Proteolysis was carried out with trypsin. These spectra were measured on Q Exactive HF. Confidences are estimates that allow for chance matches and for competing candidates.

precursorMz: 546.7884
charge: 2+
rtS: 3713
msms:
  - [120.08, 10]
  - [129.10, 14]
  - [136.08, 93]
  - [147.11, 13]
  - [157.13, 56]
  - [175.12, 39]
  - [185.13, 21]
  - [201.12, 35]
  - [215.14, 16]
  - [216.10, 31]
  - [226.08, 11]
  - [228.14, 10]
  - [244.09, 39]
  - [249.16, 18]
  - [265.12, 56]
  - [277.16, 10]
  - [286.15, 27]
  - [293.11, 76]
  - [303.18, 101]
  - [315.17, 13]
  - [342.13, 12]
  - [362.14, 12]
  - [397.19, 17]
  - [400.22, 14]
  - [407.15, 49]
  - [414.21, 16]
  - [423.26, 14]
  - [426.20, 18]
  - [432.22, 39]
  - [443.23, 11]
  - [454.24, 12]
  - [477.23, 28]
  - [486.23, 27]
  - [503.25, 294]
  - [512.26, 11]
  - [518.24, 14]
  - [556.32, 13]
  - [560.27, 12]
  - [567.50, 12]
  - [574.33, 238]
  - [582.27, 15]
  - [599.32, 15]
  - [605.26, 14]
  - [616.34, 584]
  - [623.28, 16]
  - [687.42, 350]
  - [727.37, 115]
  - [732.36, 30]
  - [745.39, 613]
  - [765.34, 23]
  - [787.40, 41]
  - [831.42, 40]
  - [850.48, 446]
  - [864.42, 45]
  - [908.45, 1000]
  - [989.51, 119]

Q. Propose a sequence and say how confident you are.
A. {"ALYEIAEQR": 0.99}

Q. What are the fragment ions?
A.
175.12  y1
303.18  y2
432.22  y3
503.25  y4
616.34  y5
745.39  y6
908.45  y7
185.13  b2
477.23  b4
286.15  y2-NH3
414.21  y3-H2O
486.23  y4-NH3
599.32  y5-NH3
727.37  y6-H2O
157.13  a2
249.16  internal LY-CO
265.12  internal YE-CO
277.16  internal LY
293.11  internal YE
136.08  immonium Y